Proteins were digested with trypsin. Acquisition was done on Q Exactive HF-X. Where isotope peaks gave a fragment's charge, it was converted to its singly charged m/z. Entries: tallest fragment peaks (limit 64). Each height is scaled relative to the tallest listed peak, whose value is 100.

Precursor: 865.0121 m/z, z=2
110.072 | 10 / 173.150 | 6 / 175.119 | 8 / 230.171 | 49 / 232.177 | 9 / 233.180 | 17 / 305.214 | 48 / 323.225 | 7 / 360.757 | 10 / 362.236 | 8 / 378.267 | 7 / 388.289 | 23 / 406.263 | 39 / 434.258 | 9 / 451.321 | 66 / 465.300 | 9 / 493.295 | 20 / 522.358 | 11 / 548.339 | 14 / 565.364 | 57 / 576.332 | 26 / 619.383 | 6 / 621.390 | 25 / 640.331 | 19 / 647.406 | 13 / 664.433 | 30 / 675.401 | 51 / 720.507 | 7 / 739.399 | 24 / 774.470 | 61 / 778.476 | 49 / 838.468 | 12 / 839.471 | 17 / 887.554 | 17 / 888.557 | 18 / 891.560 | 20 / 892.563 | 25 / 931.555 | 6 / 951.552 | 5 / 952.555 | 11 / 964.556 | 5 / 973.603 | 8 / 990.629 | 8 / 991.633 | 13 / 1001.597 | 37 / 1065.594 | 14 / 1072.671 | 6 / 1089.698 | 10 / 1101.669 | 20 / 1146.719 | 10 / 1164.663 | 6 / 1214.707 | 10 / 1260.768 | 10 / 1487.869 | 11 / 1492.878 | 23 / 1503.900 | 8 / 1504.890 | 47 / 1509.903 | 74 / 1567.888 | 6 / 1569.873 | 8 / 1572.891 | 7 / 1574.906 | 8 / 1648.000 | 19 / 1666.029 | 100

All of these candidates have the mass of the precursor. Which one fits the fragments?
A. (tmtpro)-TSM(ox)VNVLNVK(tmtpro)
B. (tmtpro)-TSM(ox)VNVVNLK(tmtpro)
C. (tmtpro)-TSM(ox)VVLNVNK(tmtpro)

Which one? C, (tmtpro)-TSM(ox)VVLNVNK(tmtpro).

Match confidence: near certain
Assigned peaks:
ion	m/z
y1	451.321
b5-CH4SO	774.470
y2	565.364
b4-CH4SO	675.401
y4	778.476
intact tag	305.214
b1	406.263
b7-CH4SO	1001.597
y3	664.433
b3-CH4SO	576.332
b4	739.399
b2	493.295
y5	891.560
b3	640.331
b6-CH4SO M+1	888.557
b6-CH4SO	887.554
y2-NH3	548.339
b7	1065.594
y3-NH3	647.406
b5	838.468
b9-CH4SO	1214.707
y7	1089.698
a2	465.300
y6-NH3	973.603
y6	990.629
a1	378.267
b8	1164.663
y7-NH3	1072.671
b6	951.552